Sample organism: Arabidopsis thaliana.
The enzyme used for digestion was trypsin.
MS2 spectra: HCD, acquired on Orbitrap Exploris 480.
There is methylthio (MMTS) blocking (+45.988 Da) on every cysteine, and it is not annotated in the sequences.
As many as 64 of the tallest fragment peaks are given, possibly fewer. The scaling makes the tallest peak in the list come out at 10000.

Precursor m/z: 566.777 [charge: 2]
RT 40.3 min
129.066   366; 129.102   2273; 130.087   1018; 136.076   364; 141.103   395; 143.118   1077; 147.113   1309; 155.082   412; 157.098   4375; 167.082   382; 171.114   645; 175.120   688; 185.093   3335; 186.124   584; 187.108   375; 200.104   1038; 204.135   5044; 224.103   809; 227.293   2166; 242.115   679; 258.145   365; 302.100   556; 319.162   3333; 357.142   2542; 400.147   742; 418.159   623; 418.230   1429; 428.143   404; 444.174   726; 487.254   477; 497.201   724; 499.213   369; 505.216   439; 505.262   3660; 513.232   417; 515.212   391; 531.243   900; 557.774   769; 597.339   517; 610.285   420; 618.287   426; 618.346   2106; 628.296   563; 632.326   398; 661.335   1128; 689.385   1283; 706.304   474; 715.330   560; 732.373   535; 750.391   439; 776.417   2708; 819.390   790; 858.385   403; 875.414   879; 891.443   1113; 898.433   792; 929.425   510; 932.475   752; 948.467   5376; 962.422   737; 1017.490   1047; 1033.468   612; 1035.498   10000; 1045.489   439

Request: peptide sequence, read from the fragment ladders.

The neutral mass calculated from the precursor m/z 566.777 and charge 2+ is 1131.539 Da.

y ladder, read from the C-terminal end, beginning with water plus a proton (19.018):
y1 147.113: +128.095 = K
y2 204.135: +57.022 = G
y3 319.162: +115.027 = D
y4 418.230: +99.068 = V
y5 505.262: +87.032 = S
y6 618.346: +113.084 = L/I
y7 689.385: +71.039 = A
y8 776.417: +87.032 = S
y9 891.443: +115.026 = D
y10 948.467: +57.024 = G
y11 1035.498: +87.031 = S
Going from the last y ion to the whole peptide (MH+): 97.05 = P

From the N-terminus, the b series, with one proton (1.007) as its origin:
b2 185.093: +184.086 = maybe P + S; order not shown
b3 242.115: +57.022 = G
b4 357.142: +115.027 = D
b5 444.174: +87.032 = S
b6 515.212: +71.038 = A
b7 628.296: +113.084 = L/I
b8 715.330: +87.034 = S
b10 929.425: +214.095 = maybe D + V; order not shown
MH+ - H2O - last b ion: 185.11 = maybe G + K; order not shown

The match is the peptide PSGDSALSVDGK. Its calculated mass is 1131.541 Da. The ladders do not distinguish L from I.

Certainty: 99%
Interpreted peaks:
1035.498,y11
948.467,y10
204.135,y2
157.098,a2
505.262,y5
185.093,b2
319.162,y3
776.417,y8
357.142,b4
129.102,y1-H2O
618.346,y6
418.230,y4
147.113,y1
689.385,y7
891.443,y9
1017.490,y11-H2O
130.087,y1-NH3
224.103,b3-H2O
557.774,precursor-H2O^2
444.174,b5
497.201,b6-H2O
242.115,b3
186.124,y2-H2O
628.296,b7
715.330,b8
929.425,b10
487.254,y5-H2O
610.285,b7-H2O
515.212,b6
167.082,b2-H2O
187.108,y2-NH3